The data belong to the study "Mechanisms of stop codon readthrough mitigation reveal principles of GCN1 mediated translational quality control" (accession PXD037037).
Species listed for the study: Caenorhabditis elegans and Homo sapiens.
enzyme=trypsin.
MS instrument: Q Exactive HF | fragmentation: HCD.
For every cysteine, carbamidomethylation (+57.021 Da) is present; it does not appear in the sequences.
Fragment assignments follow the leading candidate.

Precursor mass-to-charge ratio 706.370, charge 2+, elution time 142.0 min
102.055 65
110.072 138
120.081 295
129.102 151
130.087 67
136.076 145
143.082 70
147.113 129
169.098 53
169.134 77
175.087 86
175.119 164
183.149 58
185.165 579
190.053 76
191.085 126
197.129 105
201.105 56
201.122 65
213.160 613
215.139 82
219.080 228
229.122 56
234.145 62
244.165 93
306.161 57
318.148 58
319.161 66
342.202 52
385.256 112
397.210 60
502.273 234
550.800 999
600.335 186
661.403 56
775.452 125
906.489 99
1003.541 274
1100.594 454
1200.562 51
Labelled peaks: 147.113 (y1), 319.161 (y3), 600.335 (y6), 219.080 (b2), 318.148 (b3), 129.102 (y1-H2O), 130.087 (y1-NH3), 191.085 (a2), 120.081 (immonium F), 136.076 (immonium Y)
First choice: SMVYFALPAIDGK (confidence 90%)
PTMs: none
Chemical formula: C66H102N14O18S
Bond coverage: 5 of 12
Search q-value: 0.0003
Order not shown by the fragments: S1-M2, Y4-L7, P8-I10, D11-G12